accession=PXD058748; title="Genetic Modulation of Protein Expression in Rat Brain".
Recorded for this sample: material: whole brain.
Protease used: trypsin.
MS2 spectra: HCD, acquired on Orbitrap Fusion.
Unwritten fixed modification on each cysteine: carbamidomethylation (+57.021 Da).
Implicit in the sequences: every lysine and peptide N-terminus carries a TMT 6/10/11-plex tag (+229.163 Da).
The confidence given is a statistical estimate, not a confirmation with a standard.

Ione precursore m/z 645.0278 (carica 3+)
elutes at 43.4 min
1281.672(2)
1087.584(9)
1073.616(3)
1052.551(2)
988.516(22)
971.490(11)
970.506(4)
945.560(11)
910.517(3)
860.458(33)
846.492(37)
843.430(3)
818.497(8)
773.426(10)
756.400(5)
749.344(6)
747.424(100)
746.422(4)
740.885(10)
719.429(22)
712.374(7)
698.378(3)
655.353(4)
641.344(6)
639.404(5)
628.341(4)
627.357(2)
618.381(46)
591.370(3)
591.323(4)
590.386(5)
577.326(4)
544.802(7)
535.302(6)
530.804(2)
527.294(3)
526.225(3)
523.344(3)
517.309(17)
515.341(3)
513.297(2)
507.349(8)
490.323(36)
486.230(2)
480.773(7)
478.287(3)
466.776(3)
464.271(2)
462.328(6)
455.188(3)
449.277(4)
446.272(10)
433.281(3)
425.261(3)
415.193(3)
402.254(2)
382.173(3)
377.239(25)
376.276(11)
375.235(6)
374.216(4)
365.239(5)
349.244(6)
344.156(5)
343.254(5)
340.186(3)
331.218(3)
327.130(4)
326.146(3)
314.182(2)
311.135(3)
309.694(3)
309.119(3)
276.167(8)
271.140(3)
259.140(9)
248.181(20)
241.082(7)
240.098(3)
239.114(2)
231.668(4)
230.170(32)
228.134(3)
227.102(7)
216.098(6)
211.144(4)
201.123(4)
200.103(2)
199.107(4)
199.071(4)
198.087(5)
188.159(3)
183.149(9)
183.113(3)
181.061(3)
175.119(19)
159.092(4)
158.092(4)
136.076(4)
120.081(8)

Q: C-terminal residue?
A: It is arginine (R).

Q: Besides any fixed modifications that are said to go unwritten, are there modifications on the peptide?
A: No modification to report.

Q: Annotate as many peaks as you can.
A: 175.119 [y1] | 276.167 [y2] | 375.235 [y3] | 446.272 [y4] | 517.309 [y5] | 773.426 [y7] | 860.458 [y8] | 988.516 [y9] | 1087.584 [y10] | 377.239 [b1] | 490.323 [b2] | 618.381 [b3] | 747.424 [b4] | 846.492 [b5] | 945.560 [b6] | 1073.616 [b7] | 158.092 [y1-NH3] | 259.140 [y2-NH3] | 627.357 [y6-H2O] | 628.341 [y6-NH3] | 314.182 [y6-H2O++] | 756.400 [y7-NH3] | 843.430 [y8-NH3] | 970.506 [y9-H2O] | 971.490 [y9-NH3] | 349.244 [a1] | 462.328 [a2] | 590.386 [a3] | 719.429 [a4] | 818.497 [a5] | 183.113 [internal-VT-H2O] | 198.087 [internal-QS-H2O] | 200.103 [internal-QA] | 201.123 [internal-VT] | 216.098 [internal-QS] | 228.134 [internal-VQ] | 271.140 [internal-QAA] | 326.146 [internal-QSQ-H2O] | 344.156 [internal-QSQ] | 415.193 [internal-SQQA] | 120.081 [F immonium] | 230.170 [cleaved tag]

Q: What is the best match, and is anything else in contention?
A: FIQEVVQSQQAAVTR
Probability: 99%

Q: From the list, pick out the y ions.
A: y1, y2, y3, y4, y5, y7, y8, y9 and y10.

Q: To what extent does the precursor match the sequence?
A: Calculation gives m/z 645.0283, hence an error of -0.8 ppm.

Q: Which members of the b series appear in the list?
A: b1, b2, b3, b4, b5, b6 and b7.